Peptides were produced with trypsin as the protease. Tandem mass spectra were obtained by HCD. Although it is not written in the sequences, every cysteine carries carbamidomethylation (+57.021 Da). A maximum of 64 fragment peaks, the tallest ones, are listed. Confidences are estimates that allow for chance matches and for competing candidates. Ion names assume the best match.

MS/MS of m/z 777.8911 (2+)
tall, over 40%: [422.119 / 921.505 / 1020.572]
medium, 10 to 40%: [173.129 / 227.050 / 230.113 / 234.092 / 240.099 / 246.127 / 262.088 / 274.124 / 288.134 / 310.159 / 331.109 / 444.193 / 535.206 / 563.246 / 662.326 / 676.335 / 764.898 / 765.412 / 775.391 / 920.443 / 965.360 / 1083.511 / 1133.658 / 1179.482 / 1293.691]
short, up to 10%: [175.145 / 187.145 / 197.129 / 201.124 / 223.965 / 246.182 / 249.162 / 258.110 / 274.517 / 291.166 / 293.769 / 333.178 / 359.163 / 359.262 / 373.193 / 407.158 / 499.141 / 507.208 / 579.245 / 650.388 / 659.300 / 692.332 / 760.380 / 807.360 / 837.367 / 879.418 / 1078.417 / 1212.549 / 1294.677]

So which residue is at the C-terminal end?
Lysine (K)

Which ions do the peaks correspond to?
246.18 → y2
359.26 → y3
650.39 → y5
765.41 → y6
921.51 → y8
1020.57 → y9
1133.66 → y10
1293.69 → y11
262.09 → b2
422.12 → b3
535.21 → b4
1179.48 → b10-NH3
234.09 → a2
507.21 → a4
246.13 → CL-CO internal
274.12 → CL internal
373.19 → CLV internal
407.16 → DQY internal

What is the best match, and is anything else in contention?
TCCLVGVDQYIVK 99%

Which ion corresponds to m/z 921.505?
m/z 921.505, ion y8, the last 8 residues (GVDQYIVK), charge 1+.

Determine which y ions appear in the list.
y2, y3, y5, y6, y8, y9, y10 and y11.

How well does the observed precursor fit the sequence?
m/z (calc) = 777.8864; error = +6.1 ppm.

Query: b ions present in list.
b2, b3 and b4.